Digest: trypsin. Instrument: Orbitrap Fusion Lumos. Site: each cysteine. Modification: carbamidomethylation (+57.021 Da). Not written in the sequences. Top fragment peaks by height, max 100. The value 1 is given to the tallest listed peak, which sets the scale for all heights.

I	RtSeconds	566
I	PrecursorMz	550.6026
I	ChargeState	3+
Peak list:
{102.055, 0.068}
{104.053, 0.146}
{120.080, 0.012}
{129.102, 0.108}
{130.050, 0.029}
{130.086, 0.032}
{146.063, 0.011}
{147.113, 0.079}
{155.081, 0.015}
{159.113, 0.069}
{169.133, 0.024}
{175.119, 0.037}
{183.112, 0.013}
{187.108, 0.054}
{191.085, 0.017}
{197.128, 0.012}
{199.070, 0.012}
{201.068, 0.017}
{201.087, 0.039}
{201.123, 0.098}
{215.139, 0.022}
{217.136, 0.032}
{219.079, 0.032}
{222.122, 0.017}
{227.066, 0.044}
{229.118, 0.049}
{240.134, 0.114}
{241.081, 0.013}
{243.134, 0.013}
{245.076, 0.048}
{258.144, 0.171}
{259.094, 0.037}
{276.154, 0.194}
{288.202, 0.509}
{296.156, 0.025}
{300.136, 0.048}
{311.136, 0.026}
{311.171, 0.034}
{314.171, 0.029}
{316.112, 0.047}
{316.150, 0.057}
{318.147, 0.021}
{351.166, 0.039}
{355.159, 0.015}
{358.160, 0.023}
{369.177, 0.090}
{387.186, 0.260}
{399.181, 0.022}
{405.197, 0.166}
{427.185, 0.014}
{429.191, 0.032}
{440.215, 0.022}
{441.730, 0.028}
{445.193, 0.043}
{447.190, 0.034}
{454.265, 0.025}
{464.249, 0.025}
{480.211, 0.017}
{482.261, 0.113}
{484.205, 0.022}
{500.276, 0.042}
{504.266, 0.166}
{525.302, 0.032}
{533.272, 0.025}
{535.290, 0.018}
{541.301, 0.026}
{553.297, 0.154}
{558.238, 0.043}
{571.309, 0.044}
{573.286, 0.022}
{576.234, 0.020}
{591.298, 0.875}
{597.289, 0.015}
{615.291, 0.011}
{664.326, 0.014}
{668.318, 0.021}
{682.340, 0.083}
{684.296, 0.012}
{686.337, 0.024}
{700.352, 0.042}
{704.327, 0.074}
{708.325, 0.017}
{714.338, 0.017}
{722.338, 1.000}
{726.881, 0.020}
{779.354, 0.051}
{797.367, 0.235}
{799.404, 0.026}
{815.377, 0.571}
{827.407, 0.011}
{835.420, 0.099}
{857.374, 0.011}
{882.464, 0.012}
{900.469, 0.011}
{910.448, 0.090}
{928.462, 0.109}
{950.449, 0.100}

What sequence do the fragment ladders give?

The precursor is at m/z 550.6026, its charge is 3+, and its neutral mass is 1648.786 Da.

The y series goes from the C-terminus, and its starting value is water plus a proton (19.018):
y1 147.113: +128.095 = K
y2 276.154: +129.041 = E
y3 405.197: +129.043 = E
y4 504.266: +99.069 = V
y5 591.298: +87.032 = S
y6 722.338: +131.040 = M
y7 835.420: +113.082 = L/I
y8 950.449: +115.029 = D
Beyond the last y ion, up to the whole peptide (MH+): 699.34 = an unresolved gap

b-ion series, N-terminus onward, starting at 1.007 (a proton):
b2 258.144: +257.137 = a gap that fits E + K, or R + T (order open)
b3 387.186: +129.042 = E
b4 500.276: +113.090 = L/I
b5 571.309: +71.033 = A
b6 700.352: +129.043 = E
b7 815.377: +115.025 = D
b8 928.462: +113.085 = L/I

Putting the steps together: (257.137 Da)ELAEDLMSVEEK. This is not a full sequence. Each L may be isoleucine.

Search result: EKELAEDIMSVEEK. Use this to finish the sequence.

257.137: EK, 257.138 by calculation
The whole peptide comes to 1648.787 Da, against 1648.786 measured.

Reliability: almost certain
Fragment ions: 147.11 (y1), 276.15 (y2), 405.20 (y3), 504.27 (y4), 591.30 (y5), 722.34 (y6), 835.42 (y7), 950.45 (y8), 258.14 (b2), 387.19 (b3), 500.28 (b4), 571.31 (b5), 700.35 (b6), 815.38 (b7), 928.46 (b8), 129.10 (y1-H2O), 130.09 (y1-NH3), 573.29 (y5-H2O), 704.33 (y6-H2O), 240.13 (b2-H2O), 369.18 (b3-H2O), 482.26 (b4-H2O), 553.30 (b5-H2O), 682.34 (b6-H2O), 797.37 (b7-H2O), 910.45 (b8-H2O), 102.06 (a1), 900.47 (a8), 159.11 (internal SV-CO), 187.11 (internal SV), 191.09 (internal MS-CO), 201.07 (internal MS-H2O), 201.09 (internal AE), 201.12 (internal DI-CO), 215.14 (internal EL-CO), 219.08 (internal MS), 227.07 (internal ED-H2O), 229.12 (internal DI), 241.08 (internal EE-H2O), 243.13 (internal EL), 245.08 (internal ED), 259.09 (internal EE), 300.14 (internal MSV-H2O), 314.17 (internal ELA), 316.11 (internal AED), 316.15 (internal SVE), 318.15 (internal MSV), 358.16 (internal EDI), 445.19 (internal SVEE), 447.19 (internal DIMS), 104.05 (M immonium)